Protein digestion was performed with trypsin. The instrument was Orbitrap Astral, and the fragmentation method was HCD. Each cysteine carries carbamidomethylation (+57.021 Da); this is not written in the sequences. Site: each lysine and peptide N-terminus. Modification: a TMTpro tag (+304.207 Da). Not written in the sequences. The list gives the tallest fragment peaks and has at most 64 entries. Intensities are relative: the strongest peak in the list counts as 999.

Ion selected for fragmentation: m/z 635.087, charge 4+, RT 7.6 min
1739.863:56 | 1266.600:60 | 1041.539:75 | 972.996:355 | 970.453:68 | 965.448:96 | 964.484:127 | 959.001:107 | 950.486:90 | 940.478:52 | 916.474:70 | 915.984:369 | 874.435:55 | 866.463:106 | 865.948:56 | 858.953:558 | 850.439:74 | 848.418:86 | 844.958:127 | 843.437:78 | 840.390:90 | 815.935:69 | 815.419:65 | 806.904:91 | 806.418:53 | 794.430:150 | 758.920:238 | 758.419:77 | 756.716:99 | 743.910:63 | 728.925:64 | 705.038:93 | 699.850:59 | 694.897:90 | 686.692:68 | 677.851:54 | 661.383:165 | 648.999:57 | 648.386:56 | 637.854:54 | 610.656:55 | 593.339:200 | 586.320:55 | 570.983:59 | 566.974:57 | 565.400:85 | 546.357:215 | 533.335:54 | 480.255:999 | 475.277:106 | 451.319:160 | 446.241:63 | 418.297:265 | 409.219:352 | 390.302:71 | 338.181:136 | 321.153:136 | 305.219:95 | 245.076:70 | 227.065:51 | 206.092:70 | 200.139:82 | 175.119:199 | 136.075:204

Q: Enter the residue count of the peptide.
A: Number of residues: 19.

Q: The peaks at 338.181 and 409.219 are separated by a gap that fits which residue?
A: The spacing comes out at 71.038. That corresponds to alanine (A), residue mass 71.037.

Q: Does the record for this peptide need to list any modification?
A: No modifications to list.

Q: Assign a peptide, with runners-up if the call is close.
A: LQDETNLRLEAENNLAAYR
Confidence: 99%

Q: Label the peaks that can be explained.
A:
480.255,y4+
858.953,b12++
915.984,b13++
972.996,b14++
409.219,y3+
418.297,b1+
758.920,b10++
546.357,b2+
136.075,imm. Y
593.339,y5+
175.119,y1+
661.383,b3+
794.430,b11++
321.153,y2-NH3+
338.181,y2+
964.484,b14-NH3++
850.439,b12-NH3++
390.302,a1+
245.076,int(DE)
815.419,y14-NH3++
865.948,y15-NH3++
637.854,b8++
227.065,int(DE-H2O)

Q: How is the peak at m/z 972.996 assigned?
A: The signal at m/z 972.996 corresponds to b14++, namely the first 14 residues (LQDETNLRLEAENN), charge 2+.

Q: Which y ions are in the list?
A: y1, y2, y3, y4 and y5.

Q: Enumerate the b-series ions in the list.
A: b1, b2, b3, b8, b10, b11, b12, b13 and b14.

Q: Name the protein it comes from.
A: Glial fibrillary acidic protein (GFAP, P14136), residues 155 to 173.